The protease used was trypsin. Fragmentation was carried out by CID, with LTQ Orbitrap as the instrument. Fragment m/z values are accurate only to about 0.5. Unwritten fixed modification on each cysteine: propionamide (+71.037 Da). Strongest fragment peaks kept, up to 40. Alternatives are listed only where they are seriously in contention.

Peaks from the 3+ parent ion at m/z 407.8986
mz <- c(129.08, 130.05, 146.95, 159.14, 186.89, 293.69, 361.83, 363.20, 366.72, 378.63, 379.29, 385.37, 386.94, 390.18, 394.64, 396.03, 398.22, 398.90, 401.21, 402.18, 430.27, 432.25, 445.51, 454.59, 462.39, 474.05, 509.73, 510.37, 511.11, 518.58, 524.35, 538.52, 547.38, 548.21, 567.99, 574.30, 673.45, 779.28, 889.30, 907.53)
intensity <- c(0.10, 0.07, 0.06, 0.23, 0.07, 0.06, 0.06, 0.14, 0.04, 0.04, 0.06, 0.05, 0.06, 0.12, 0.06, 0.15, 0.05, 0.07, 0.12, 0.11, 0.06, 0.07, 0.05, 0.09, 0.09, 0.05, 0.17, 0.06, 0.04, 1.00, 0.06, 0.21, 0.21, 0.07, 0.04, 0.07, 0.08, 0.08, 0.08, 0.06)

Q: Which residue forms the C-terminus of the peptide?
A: Lysine (K)

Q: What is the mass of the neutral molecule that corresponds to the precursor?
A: Using (m/z − 1.00728) × 3, the mass is 1220.674 Da.

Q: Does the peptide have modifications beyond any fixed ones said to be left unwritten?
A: No, none to report.

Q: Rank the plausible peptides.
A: SVKKGPYVSEK
How sure: firm

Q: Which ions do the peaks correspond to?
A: y9++ = 518.58 | a2 = 159.14 | b10++ = 538.52 | y9-NH3++ or y9-H2O++ = 509.73 | y3 = 363.20 | y7++ = 390.18 | y1-H2O = 129.08 | y4 = 462.39 | y8++ = 454.59 | y8-H2O = 889.30 | y7 = 779.28 | b2 = 186.89 | y1 = 146.95 | b8++ = 430.27 | y8 = 907.53 | y6++ = 361.83 | y10++ = 567.99

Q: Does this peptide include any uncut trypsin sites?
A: Yes, 2: after K3 and K4.

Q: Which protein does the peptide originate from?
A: Small ribosomal subunit protein uS19 (rpsS, A0A4P9CAB9), residues 4 to 14.

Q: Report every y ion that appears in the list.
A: y1, y3, y4, y6, y7, y8, y9 and y10.